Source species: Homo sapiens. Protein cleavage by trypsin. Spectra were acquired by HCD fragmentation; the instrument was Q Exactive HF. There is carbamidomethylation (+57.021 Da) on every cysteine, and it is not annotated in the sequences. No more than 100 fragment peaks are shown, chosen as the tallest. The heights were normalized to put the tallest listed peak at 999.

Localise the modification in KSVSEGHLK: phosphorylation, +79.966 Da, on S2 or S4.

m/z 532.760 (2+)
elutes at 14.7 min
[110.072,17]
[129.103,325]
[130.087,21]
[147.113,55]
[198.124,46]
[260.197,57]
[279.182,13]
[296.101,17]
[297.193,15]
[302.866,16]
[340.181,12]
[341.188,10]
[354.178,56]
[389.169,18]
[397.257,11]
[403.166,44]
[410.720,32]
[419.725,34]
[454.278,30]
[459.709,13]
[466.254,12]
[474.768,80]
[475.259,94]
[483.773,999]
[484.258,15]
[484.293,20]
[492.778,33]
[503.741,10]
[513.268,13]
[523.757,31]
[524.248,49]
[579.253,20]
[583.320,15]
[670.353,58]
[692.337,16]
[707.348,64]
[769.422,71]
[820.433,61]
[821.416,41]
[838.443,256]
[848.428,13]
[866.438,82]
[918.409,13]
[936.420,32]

The peptide is KS[+79.9663]VSEGHLK; the site is S2. b2 at 296.101, y6 at 670.353 and y7 at 769.422: consistent with S2, not with S4.

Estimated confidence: secure
Identified fragments:
m/z 147.11: y1
m/z 260.20: y2
m/z 397.26: y3
m/z 454.28: y4
m/z 583.32: y5
m/z 670.35: y6
m/z 769.42: y7
m/z 936.42: y8
m/z 296.10: b2
m/z 403.17: b7++
m/z 918.41: b8
m/z 459.71: b8++
m/z 129.10: y1-H2O
m/z 130.09: y1-NH3
m/z 838.44: y8-H3PO4
m/z 419.73: y8-H3PO4++
m/z 198.12: b2-H3PO4
m/z 297.19: b3-H3PO4
m/z 513.27: b5-H3PO4
m/z 707.35: b7-H3PO4
m/z 354.18: b7-H3PO4++
m/z 820.43: b8-H3PO4
m/z 410.72: b8-H3PO4++
m/z 483.77: prec-H3PO4++
m/z 523.76: prec-H2O++
m/z 524.25: prec-NH3++
m/z 110.07: imm H